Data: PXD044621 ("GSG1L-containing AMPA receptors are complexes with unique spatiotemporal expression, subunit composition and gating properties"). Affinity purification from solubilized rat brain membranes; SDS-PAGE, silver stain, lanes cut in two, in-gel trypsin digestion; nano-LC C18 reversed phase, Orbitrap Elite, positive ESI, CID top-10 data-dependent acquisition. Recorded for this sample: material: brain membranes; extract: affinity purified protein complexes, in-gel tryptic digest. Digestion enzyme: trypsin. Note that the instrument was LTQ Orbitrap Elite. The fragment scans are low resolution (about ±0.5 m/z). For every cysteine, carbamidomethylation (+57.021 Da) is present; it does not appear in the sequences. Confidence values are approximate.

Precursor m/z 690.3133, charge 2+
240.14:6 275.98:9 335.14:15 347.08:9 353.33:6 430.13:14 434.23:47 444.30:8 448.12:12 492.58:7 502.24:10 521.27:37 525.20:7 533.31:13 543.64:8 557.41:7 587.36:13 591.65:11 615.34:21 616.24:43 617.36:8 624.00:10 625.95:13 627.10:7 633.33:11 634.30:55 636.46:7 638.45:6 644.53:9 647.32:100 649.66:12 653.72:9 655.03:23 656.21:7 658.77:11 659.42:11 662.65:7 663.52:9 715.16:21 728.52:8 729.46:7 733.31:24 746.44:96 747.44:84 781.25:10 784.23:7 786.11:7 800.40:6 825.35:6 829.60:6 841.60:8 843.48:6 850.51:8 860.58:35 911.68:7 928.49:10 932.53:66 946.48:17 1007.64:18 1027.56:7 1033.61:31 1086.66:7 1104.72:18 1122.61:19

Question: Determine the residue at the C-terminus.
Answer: Arginine [R].

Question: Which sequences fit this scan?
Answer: DCATWVNVVCR
Confidence: 99%

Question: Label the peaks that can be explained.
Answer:
275.98 b_2+
335.14 y_2+
347.08 b_3+
430.13 b_4-H2O+
434.23 y_3+
448.12 b_4+
533.31 y_4+
616.24 b_5-H2O+
617.36 b_5-H2O+ isotope
624.00 y_10-H2O++
634.30 b_5+
647.32 y_5+
733.31 b_6+
746.44 y_6+
928.49 b_8-H2O+
932.53 y_7+
946.48 b_8+
1027.56 b_9-H2O+
1033.61 y_8+
1086.66 y_9-H2O+
1104.72 y_9+